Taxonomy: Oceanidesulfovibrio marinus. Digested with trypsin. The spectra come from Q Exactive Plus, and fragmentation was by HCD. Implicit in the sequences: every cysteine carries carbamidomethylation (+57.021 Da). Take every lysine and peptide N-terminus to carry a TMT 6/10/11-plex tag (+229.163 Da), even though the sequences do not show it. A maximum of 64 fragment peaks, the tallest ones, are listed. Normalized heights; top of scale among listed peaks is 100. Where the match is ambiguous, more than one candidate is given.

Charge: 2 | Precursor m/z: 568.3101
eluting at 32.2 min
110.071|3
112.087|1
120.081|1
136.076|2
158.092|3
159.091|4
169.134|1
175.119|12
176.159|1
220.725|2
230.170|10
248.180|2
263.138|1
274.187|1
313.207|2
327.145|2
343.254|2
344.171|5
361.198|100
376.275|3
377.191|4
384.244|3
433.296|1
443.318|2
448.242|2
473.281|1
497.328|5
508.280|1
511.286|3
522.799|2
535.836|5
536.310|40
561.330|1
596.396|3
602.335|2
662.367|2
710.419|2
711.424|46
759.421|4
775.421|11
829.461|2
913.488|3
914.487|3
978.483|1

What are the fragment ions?
y1 at 175.12, y2 at 361.20, y6 at 759.42, b2 at 448.24, b3 at 561.33, b5 at 775.42, y1-NH3 at 158.09, y2-NH3 at 344.17, b2-CH4SO at 384.24, b3-CH4SO at 497.33, b4-CH4SO at 596.40, b5-CH4SO at 711.42, parent-CH4SO^2 at 536.31, imm R-NH3 at 112.09, imm W at 159.09, cleaved tag at 230.17

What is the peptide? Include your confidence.
M[Oxidation]AIVDWR - 99%

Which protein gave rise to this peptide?
Iron-containing alcohol dehydrogenase (DQK91_21595, A0A6P1Z9T4), residues 165 to 171.